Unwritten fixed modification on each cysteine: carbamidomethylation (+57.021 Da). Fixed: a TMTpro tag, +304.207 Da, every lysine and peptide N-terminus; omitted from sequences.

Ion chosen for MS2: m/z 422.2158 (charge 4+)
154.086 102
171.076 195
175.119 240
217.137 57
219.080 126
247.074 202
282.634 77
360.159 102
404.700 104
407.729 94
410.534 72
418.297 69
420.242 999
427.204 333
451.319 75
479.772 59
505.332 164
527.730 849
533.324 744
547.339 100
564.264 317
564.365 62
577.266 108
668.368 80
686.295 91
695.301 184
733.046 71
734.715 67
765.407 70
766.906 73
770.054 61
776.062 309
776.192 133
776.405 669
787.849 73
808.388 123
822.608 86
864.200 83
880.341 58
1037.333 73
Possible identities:
1) DIVN[Deamidated]MLMHHDR	95%
PTMs: deamidation on N4
Elemental formula: C65[13C]7H117N19[15N]2O21S2
Matched intensity: 62%
Bonds covered: 8 of 10
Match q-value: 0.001
Residues the ladder does not order: N4-M5, H9-D10
Annotated peaks:
175.119 y1 +R
427.204 y3 +HD
564.264 y4 +H
282.634 y4²⁺
695.301 y5 +M
808.388 y6 +L
404.700 y6²⁺
527.730 y8²⁺ +N[Deamidated]M
577.266 y9²⁺ +V
420.242 b1 +D
533.324 b2 +I
505.332 a2
219.080 int. N[Deamidated]M-CO
247.074 int. N[Deamidated]M
360.159 int. N[Deamidated]ML

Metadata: Organism of origin: Homo sapiens. The sample: run type: fraction series; material: spinal cord tissue; extract: high-pH reversed-phase peptide fraction; fraction: 62. Proteolysis: trypsin. The instrument was Orbitrap Astral, and the fragmentation method was HCD.